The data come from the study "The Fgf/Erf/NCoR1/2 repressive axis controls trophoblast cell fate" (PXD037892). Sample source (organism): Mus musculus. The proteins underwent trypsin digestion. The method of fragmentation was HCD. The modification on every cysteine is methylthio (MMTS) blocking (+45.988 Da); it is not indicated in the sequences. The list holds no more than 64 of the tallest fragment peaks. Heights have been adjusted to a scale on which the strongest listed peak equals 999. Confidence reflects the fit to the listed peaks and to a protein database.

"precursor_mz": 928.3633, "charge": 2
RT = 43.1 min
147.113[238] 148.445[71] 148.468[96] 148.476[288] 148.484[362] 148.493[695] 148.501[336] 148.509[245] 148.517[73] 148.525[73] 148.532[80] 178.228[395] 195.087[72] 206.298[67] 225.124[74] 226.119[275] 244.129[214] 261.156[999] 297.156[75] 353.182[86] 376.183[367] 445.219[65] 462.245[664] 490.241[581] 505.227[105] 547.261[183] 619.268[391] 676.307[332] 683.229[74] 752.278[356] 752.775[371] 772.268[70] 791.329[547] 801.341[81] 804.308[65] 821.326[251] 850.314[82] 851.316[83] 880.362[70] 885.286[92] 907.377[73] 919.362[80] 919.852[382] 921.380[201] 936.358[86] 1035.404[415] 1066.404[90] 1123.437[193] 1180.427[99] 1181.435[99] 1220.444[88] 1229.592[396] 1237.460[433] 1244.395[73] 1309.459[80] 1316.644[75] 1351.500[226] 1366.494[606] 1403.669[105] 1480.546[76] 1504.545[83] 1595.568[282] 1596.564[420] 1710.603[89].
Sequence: (-17.03)-QLQHGEDEDSDNEDNK (99%)
Modified residues: cyclisation to pyroglutamate on the N-terminus; Formula: C72H106N22O36; Monoisotopic mass: 1854.7140 Da; Precursor error: -1.1 ppm; Explained intensity: 64%; Bonds covered: 13 of 15; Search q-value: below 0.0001; Protein match: Myb-binding protein 1A (Mybbp1a, Q7TPV4); Residues: 713-728; Neutral mass: 1854.712 Da
Ion assignments:
ion	m/z
y2	261.156
a4	462.245
y12	1366.494
b4	490.241
b7	791.329
b11	1237.460
b14 M+1	1596.564
b9	1035.404
y5	619.268
precursor-NH3 2+	919.852
y13 2+ M+1	752.775
y3	376.183
y13 2+	752.278
b6	676.307
b14	1595.568
y7	821.326
y1	147.113
b12	1351.500
y2-NH3	244.129
b5	547.261
y4	505.227
y10 M+1	1181.435
y10	1180.427
b11-NH3	1220.444
y8	936.358
b3	353.182
y11	1309.459
precursor-H2O 2+	919.362
b13	1480.546
b2	225.124
HG internal	195.087
y7-NH3	804.308